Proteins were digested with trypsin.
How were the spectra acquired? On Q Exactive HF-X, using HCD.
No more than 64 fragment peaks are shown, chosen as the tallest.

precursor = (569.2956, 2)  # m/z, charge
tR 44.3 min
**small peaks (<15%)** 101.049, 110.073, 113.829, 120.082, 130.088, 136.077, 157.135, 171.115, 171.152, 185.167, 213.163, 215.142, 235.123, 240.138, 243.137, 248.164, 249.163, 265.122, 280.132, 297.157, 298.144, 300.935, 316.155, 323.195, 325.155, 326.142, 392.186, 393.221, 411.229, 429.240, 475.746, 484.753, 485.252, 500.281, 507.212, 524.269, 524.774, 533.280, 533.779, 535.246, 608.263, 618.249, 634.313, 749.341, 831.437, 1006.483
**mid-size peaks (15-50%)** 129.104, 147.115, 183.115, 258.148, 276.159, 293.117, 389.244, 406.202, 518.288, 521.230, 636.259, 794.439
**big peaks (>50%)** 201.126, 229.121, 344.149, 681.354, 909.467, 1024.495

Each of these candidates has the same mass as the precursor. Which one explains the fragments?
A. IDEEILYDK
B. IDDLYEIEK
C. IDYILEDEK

IDDLYEIEK, labeled B.

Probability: 99%
Peaks accounted for: y1-H2O at 129.104 | y1-NH3 at 130.088 | Y immonium at 136.077 | y1 at 147.115 | a2 at 201.126 | internal EI-CO at 215.142 | b2 at 229.121 | internal EI at 243.137 | y2-H2O at 258.148 | internal YE-CO at 265.122 | y2 at 276.159 | internal YE at 293.117 | a3 at 316.155 | b3-H2O at 326.142 | b3 at 344.149 | y3 at 389.244 | internal DLY at 392.186 | internal LYE at 406.202 | y4-H2O at 500.281 | internal DDLY at 507.212 | y4 at 518.288 | internal DLYE at 521.230 | internal YEIE at 535.246 | y5 at 681.354 | b6 at 749.341 | y6 at 794.439 | y7 at 909.467 | y8-H2O at 1006.483 | y8 at 1024.495